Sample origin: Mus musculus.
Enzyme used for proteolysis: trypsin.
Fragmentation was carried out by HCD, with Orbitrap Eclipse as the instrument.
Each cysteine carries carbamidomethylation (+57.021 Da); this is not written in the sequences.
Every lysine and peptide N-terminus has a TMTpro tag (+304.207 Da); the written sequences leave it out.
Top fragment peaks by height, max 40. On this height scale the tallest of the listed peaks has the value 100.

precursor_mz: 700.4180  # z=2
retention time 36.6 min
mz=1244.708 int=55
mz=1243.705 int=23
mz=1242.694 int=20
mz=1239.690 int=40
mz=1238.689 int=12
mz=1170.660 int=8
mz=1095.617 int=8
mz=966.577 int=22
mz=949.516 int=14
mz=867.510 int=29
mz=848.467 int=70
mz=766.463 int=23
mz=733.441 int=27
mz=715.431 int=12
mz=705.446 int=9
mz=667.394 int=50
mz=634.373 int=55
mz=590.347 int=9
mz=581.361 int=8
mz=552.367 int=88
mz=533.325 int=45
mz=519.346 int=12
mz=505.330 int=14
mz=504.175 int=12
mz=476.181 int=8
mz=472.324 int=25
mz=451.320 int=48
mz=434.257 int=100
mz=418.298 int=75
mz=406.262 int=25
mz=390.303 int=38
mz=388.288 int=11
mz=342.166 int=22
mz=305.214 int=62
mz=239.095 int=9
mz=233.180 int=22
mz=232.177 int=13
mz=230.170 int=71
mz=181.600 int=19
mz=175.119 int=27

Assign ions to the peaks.
cleaved tag 305.214
a1 406.262
b1 434.257
y1 451.320
a2 505.330
b2 533.325
y2 552.367
b3 634.373
y3 667.394
a4 705.446
b4-H2O 715.431
b4 733.441
y4 766.463
b5 848.467
y5 867.510
b6 949.516
y6 966.577

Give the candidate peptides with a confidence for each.
1) EVTVDTK, 99%

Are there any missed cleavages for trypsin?
None present.